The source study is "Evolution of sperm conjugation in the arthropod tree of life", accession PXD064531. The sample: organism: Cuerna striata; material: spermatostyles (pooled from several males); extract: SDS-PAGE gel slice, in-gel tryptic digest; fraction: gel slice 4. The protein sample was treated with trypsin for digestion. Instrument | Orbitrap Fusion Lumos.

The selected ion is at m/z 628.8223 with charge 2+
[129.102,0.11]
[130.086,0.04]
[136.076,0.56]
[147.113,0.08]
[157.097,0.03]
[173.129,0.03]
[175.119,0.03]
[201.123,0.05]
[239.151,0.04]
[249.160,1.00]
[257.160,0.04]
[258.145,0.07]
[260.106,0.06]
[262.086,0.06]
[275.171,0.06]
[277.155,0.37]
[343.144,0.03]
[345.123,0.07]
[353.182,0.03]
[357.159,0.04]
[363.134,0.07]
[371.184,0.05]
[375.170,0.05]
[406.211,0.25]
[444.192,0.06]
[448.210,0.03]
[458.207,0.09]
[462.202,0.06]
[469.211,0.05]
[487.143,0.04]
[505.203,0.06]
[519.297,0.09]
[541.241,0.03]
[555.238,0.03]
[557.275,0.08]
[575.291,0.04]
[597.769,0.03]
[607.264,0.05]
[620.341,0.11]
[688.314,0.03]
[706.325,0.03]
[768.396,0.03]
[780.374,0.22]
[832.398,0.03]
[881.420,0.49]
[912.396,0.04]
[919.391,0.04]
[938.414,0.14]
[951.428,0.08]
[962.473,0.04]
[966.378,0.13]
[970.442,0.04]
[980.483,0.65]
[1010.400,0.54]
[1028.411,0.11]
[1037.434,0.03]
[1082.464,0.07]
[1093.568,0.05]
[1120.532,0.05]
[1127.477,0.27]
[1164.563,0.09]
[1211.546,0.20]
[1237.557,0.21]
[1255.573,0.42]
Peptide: YIVTC(+57.02)TIMQK
Chance of being right: 0.99
Modifications: carbamidomethylation on C5
Calculated mass: 1255.6305 Da
Mass error: -0.3 ppm
Bond coverage: 9 of 9
Measured neutral mass: 1255.630 Da
Labelled peaks: 249.16 is a(2) | 980.48 is y(8) | 136.08 is immonium Y | 881.42 is y(7) | 277.16 is b(2) | 406.21 is y(3) | 780.37 is y(6) | 129.10 is y(1)-H2O | 620.34 is y(5) | 519.30 is y(4) | 147.11 is y(1) | 363.13 is internal TC(+57.02)T | 258.15 is y(2)-NH3 | 345.12 is internal TC(+57.02)T-H2O | 462.20 is internal VTC(+57.02)T | 275.17 is y(2) | 262.09 is internal TC(+57.02) | 260.11 is internal MQ | 201.12 is internal VT | 1093.57 is y(9) | 375.17 is internal C(+57.02)TI | 962.47 is y(8)-H2O | 257.16 is y(2)-H2O | 357.16 is internal C(+57.02)TI-H2O | 130.09 is y(1)-NH3 | 173.13 is internal VT-CO